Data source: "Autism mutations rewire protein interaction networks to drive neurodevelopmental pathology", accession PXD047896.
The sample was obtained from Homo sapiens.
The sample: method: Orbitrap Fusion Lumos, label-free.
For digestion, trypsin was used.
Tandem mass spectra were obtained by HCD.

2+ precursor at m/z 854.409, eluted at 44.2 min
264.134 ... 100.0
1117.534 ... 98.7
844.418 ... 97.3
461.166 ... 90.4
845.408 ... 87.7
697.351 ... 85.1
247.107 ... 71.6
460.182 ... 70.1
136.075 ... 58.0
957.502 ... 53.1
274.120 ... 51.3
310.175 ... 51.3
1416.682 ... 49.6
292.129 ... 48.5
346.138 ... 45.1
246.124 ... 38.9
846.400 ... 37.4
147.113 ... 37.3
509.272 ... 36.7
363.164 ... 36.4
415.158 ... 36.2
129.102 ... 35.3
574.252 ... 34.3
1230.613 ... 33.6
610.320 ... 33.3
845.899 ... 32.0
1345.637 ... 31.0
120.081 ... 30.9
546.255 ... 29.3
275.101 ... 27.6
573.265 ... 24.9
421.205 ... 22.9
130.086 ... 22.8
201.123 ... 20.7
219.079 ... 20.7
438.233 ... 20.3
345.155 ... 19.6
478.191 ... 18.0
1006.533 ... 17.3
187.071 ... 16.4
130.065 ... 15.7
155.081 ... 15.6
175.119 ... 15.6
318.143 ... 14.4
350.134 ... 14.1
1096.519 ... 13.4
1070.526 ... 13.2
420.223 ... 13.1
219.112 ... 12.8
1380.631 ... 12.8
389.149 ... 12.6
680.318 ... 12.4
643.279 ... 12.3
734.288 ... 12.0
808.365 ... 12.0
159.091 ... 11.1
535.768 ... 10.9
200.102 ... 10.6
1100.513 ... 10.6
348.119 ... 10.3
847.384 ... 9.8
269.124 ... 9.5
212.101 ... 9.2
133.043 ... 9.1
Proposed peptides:
#1 QYADIC(cam)LFSTAQYK 0.99
Backbone bonds with an ion: 12 of 13; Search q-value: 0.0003
Fragment matches: y1 (147.113), y2 (310.175), y3 (438.233), y4 (509.272), y5 (610.320), y6 (697.351), y7 (844.418), y8 (957.502), y9 (1117.534), y10 (1230.613), y11 (1345.637), y12 (1416.682), b2 (292.129), b3 (363.164), b4 (478.191), y1-H2O (129.102), y1-NH3 (130.086), y3-H2O (420.223), y3-NH3 (421.205), y6-NH3 (680.318), y9-NH3 (1100.513), b2-H2O (274.120), b2-NH3 (275.101), b3-H2O (345.155), b3-NH3 (346.138), b4-H2O (460.182), b4-NH3 (461.166), b5-H2O (573.265), b5-NH3 (574.252), b6-NH3 (734.288), b12-H2O (1380.631), a2 (264.134), precursor-H2O++ (845.408), precursor-NH3++ (845.899), int AD (187.071), int AQ (200.102), int YAD (350.134), int DIC(cam) (389.149), Imm-F (120.081), Imm-C(cam) (133.043), Imm-Y (136.075), precursor-NH3++ isotope (846.400)